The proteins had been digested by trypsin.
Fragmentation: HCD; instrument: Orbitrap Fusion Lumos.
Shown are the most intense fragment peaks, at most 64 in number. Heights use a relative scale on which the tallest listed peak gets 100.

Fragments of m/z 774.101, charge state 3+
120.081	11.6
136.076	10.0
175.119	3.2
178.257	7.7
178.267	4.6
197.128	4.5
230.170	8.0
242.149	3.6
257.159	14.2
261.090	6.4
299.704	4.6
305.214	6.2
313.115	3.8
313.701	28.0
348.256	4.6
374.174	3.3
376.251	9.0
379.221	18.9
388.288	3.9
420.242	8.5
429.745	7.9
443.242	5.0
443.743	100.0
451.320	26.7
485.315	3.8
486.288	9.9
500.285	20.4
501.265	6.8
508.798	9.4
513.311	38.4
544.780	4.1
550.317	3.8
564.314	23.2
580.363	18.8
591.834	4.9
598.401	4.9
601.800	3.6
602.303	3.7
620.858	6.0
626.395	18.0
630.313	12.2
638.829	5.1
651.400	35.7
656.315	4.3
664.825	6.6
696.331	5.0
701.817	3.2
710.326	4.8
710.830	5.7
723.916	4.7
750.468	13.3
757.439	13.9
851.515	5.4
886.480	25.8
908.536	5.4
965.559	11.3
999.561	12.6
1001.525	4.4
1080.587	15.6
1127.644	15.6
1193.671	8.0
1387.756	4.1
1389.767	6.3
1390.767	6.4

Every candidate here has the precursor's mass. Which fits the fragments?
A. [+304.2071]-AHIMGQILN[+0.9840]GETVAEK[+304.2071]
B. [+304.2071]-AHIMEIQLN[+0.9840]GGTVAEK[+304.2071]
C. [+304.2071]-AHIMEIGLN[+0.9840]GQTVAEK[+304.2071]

Best fit: B

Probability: 0.99
Peak identities: 242.149 -> int. IQ | 257.159 -> b2 2+ | 261.090 -> int. ME | 305.214 -> tag ion | 313.701 -> b3 2+ | 348.256 -> a1 | 374.174 -> int. IME | 376.251 -> b1 | 379.221 -> b4 2+ | 443.743 -> b5 2+ | 451.320 -> y1 | 485.315 -> a2 | 500.285 -> b6 2+ | 513.311 -> b2 | 564.314 -> b7 2+ | 580.363 -> y2 | 598.401 -> a3 | 620.858 -> b8 2+ | 626.395 -> b3 | 651.400 -> y3 | 750.468 -> y4 | 757.439 -> b4 | 851.515 -> y5 | 886.480 -> b5 | 908.536 -> y6 | 965.559 -> y7 | 999.561 -> b6 | 1080.587 -> y8 | 1193.671 -> y9